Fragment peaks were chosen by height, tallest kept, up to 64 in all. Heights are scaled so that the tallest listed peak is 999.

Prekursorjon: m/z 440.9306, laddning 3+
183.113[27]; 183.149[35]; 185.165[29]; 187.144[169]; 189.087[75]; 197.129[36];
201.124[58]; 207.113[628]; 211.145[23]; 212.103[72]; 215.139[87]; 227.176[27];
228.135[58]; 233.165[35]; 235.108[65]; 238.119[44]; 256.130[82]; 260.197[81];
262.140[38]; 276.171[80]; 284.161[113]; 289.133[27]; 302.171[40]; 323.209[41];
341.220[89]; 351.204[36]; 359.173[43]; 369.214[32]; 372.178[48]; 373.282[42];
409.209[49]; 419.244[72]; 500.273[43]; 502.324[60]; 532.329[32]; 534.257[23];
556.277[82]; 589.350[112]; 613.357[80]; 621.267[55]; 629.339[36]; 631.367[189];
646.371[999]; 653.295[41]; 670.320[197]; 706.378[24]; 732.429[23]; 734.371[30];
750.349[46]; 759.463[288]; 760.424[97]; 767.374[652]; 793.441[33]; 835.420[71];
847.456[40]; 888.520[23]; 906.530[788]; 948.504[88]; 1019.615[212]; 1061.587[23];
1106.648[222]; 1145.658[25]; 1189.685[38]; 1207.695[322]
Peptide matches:
* ITSIFKEELLK | secure
Explained intensity: 41%
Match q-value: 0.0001
Protein match: THO complex subunit MFT1 (MFT1, P33441)
Taxon: Saccharomyces cerevisiae
Observed mass: 1319.770 Da
Order not shown by the fragments: L10-K11
Identified fragments: 260.197 y(2), 373.282 y(3), 187.144 y(3)(2+), 502.324 y(4), 631.367 y(5), 759.463 y(6), 906.530 y(7), 1019.615 y(8), 1106.648 y(9), 1207.695 y(10), 215.139 b(2), 302.171 b(3), 948.504 b(8), 1061.587 b(9), 613.357 y(5)-18, 888.520 y(7)-18, 1189.685 y(10)-18, 197.129 b(2)-18, 284.161 b(3)-18, 372.178 internal-EEL, 500.273 internal-KEEL, 534.257 internal-FKEE

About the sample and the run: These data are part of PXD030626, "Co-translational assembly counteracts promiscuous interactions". Organism(s): Saccharomyces cerevisiae. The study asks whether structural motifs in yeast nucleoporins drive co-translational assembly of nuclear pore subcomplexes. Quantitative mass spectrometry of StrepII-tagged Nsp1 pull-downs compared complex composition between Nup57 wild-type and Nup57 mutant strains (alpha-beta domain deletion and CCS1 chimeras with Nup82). Digest: trypsin. Measurements were performed with Orbitrap Fusion Lumos as the instrument. Fragment m/z values are singly charged equivalents where a charge could be assigned, and as recorded otherwise.